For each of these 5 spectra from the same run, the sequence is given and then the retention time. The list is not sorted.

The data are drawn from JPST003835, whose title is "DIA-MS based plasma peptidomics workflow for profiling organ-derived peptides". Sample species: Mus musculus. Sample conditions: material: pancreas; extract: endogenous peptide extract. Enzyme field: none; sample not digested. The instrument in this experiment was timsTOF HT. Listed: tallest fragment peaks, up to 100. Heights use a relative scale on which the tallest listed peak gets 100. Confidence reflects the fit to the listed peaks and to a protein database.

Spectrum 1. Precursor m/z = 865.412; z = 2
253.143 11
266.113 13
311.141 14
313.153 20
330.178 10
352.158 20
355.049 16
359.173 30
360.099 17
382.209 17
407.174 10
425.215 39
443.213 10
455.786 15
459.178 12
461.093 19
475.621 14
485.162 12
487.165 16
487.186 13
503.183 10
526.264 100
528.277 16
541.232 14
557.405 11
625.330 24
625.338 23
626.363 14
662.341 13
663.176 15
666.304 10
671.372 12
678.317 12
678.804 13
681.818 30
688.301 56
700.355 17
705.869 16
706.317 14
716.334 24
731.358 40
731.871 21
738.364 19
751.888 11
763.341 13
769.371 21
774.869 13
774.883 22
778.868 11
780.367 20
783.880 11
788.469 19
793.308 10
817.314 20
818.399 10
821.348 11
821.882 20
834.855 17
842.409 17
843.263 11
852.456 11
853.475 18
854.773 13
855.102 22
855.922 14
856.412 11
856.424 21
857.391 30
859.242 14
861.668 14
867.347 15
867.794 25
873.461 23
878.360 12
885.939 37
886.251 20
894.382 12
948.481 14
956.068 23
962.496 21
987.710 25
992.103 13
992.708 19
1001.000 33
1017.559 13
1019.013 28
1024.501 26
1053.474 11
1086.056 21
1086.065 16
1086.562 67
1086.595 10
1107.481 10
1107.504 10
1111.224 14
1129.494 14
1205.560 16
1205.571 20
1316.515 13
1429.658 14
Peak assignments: 425.215 is y3 +RSY, 526.264 is y4 +T, 625.330 is y5 +V, 852.456 is y7 +NL, 1024.501 is y9 +GD, 1429.658 is y14, 706.317 is b9, 763.341 is b10 +G, 878.360 is b11 +D, 731.358 is b16(2+), 774.869 is b17(2+) +S, 678.317 is y13-NH3(2+), 778.868 is y16-NH3(2+), 541.232 is b8-H2O, 688.301 is b9-H2O, 856.412 is parent-H2O(2+)
Peptide call: VGGSGGGSFGDNLVTRSY
P(correct): 0.99
Alternatives: none close
Retention time: 24.9 min

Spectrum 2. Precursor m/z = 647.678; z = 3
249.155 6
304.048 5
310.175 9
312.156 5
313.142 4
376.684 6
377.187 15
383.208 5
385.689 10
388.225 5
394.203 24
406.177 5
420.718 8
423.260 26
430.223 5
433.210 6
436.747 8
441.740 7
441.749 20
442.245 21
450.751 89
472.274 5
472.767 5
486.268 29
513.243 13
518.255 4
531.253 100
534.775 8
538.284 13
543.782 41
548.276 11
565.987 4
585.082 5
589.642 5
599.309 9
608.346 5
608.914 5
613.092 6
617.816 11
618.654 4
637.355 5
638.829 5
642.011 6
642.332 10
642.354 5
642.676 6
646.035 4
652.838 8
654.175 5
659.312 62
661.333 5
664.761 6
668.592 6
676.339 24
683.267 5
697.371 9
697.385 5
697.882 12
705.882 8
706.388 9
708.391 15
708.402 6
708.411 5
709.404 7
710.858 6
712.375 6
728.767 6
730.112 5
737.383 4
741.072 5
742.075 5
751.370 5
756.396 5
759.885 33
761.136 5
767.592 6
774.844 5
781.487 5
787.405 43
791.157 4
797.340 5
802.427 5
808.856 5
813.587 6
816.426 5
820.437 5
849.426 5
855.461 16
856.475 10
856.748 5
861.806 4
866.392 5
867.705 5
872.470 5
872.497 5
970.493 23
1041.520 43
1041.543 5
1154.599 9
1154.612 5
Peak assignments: 310.175 is y2 +YK, 423.260 is y3 +L, 538.284 is y4 +D, 637.355 is y5 +V, 708.391 is y6 +A, 855.461 is y7 +F, 970.493 is y8 +D, 1041.520 is y9 +A, 1154.612 is y10 +I, 705.882 is y12(2+) +QK, 849.426 is y15(2+) +ATD, 531.253 is b5, 659.312 is b6 +Q, 787.405 is b7 +K, 394.203 is b7(2+), 450.751 is b8(2+) +I, 486.268 is b9(2+) +A, 543.782 is b10(2+) +D, 652.838 is b12(2+) +FA, 759.885 is b14(2+) +VD, 816.426 is b15(2+) +L, 697.371 is y12-NH3(2+), 513.243 is b5-H2O, 385.689 is b7-NH3(2+), 441.740 is b8-H2O(2+), 534.775 is b10-H2O(2+), 751.370 is b14-NH3(2+), 642.011 is parent-NH3(3+), 433.210 is internal DFAV, 706.388 is y12(2+) M+1
Peptide call: SRATDQKIADFAVDLYK
P(correct): 0.99
Alternatives: none close
Retention time: 28.5 min

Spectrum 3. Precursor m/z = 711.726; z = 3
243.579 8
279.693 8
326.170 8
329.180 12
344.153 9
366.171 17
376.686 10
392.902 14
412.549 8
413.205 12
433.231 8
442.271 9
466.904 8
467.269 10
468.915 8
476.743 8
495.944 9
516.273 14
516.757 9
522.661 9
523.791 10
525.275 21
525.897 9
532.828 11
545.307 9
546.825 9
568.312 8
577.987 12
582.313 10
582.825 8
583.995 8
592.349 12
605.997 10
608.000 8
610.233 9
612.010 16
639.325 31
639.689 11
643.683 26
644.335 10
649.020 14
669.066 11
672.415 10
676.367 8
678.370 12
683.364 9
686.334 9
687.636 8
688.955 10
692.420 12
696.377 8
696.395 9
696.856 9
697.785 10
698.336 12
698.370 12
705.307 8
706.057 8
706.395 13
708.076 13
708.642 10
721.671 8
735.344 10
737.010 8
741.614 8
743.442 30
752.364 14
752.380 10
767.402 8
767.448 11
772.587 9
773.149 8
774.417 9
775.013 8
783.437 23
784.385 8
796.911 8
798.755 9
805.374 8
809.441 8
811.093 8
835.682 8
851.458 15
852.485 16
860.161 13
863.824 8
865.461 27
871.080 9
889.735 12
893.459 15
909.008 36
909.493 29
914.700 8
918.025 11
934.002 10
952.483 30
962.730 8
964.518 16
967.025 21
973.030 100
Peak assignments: 672.415 is y6, 743.442 is y7 +A, 967.025 is y18(2+), 329.180 is b3 +SIQ, 326.170 is b6(2+) +GQH, 752.364 is b7 +T, 376.686 is b7(2+), 865.461 is b8 +I, 433.231 is b8(2+), 952.483 is b9 +S, 476.743 is b9(2+), 525.275 is b10(2+) +P, 639.325 is b12(2+) +LD, 909.008 is b17(2+), 973.030 is b18(2+) +Q, 582.825 is y11-NH3(2+), 735.344 is b7-NH3, 516.273 is b10-H2O(2+), 516.757 is b10-NH3(2+), 964.518 is b18-NH3(2+), 706.057 is parent-NH3(3+), 413.205 is internal SPLD, 706.395 is parent-NH3(3+) M+1
Peptide call: SIQGQHTISPLDLAKLNQVA
P(correct): 0.99
Alternatives: none close
Retention time: 36.5 min

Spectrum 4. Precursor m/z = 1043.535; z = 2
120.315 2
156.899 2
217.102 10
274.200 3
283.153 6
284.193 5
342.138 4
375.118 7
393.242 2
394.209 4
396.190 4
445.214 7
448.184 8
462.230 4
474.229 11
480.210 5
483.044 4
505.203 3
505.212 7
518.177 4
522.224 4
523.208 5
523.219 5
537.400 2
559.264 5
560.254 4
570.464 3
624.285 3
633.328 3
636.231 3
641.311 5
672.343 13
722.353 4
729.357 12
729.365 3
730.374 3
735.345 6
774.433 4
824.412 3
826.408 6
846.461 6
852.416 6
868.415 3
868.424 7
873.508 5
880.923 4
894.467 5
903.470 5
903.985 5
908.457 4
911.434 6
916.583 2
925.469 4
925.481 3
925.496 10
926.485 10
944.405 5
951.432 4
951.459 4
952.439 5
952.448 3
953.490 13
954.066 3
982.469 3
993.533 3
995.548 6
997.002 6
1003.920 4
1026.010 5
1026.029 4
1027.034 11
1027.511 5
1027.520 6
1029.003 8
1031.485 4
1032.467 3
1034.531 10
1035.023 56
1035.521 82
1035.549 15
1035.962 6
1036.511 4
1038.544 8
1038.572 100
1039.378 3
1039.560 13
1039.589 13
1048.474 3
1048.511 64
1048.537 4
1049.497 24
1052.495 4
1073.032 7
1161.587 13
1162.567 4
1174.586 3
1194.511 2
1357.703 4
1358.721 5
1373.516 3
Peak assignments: 396.190 is y3 +NTY-(-0.98), 951.459 is y9, 1048.511 is y10 +P, 1161.587 is y11 +L, 1357.703 is y13 +PV, 445.214 is b4, 559.264 is b5 +N, 672.343 is b6 +L, 729.365 is b7 +G, 826.408 is b8 +P, 925.481 is b9 +V, 1038.572 is b10 +L, 953.490 is b19(2+), 522.224 is y5-H2O, 523.219 is y5-NH3, 735.345 is y7-H2O, 1031.485 is y10-NH3, 908.457 is b9-NH3, 894.467 is b18-NH3(2+), 1034.531 is parent-H2O(2+), 1035.023 is parent-NH3(2+), 1035.521 is parent-NH3(2+) M+1
Peptide call: RSSNNLGPVLPPTNVGSNTY-(-0.98)
P(correct): 0.99
Alternatives: none close
Retention time: 28.1 min

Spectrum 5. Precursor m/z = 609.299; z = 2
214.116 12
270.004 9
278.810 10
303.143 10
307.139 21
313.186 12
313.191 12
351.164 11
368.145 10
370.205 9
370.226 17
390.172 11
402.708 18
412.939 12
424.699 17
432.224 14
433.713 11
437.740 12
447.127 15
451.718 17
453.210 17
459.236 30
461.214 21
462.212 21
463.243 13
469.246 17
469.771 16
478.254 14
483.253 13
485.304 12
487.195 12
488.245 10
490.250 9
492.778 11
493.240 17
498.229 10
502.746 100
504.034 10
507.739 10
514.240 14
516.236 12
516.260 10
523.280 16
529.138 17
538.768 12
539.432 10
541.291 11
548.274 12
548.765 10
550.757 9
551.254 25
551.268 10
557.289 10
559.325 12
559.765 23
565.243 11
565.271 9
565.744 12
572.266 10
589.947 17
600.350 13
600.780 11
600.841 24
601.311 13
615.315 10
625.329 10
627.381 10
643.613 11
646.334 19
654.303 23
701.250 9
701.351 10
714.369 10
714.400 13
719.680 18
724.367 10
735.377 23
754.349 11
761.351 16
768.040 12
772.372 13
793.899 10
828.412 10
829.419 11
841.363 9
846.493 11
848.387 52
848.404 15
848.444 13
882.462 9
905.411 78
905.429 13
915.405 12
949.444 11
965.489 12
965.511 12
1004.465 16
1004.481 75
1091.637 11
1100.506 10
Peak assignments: 390.172 is y3 +HFS, 461.214 is y4 +A, 646.334 is y6 +GK, 761.351 is y7 +D, 848.387 is y8 +S, 424.699 is y8(2+), 905.411 is y9 +G, 453.210 is y9(2+), 1004.481 is y10 +V, 502.746 is y10(2+), 559.765 is y11(2+) +N, 214.116 is b2 +VN, 313.186 is b3 +V, 370.205 is b4 +G, 572.266 is b6 +SD, 828.412 is b9 +GKA, 965.489 is b10 +H, 1100.506 is y11-H2O, 550.757 is y11-H2O(2+), 551.254 is y11-NH3(2+), 548.274 is b11-NH3(2+), 600.780 is parent-NH3(2+)
Peptide call: VNVGSDGKAHFS
P(correct): 0.99
Alternatives: none close
Retention time: 9.2 min